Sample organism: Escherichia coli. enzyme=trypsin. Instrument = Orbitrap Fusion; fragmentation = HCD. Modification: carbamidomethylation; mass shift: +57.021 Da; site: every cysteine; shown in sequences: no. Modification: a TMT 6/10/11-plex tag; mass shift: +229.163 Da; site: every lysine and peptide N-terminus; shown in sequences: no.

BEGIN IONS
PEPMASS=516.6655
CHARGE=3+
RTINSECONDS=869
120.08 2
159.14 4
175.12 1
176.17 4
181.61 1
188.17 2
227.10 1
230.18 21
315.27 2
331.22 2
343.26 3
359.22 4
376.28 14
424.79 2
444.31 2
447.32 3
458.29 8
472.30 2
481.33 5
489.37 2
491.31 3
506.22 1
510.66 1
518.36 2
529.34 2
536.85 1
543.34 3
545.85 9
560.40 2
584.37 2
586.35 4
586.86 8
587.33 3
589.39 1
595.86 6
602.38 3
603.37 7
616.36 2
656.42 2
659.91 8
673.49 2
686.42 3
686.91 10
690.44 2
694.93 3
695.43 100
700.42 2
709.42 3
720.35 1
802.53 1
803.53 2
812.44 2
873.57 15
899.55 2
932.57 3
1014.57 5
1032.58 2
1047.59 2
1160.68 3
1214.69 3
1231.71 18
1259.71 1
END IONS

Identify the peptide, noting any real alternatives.
LDEIKDK
Est. probability: 99%

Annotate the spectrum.
376.28 [y1], 491.31 [y2], 424.79 [y3^2], 481.33 [y4^2], 545.85 [y5^2], 603.37 [y6^2], 343.26 [b1], 458.29 [b2], 587.33 [b3], 700.42 [b4], 529.34 [b5^2], 586.86 [b6^2], 536.85 [y5-H2O^2], 315.27 [a1], 510.66 [parent-H2O^3]

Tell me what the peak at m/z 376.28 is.
What appears at m/z 376.28 is y1, namely the last residue (K), charge 1+.

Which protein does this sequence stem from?
Superoxide dismutase [Cu-Zn] (sodC, P0AGD2), residues 136 to 142.

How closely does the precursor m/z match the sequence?
The theoretical m/z is 516.6586, which gives an error of +13.4 ppm.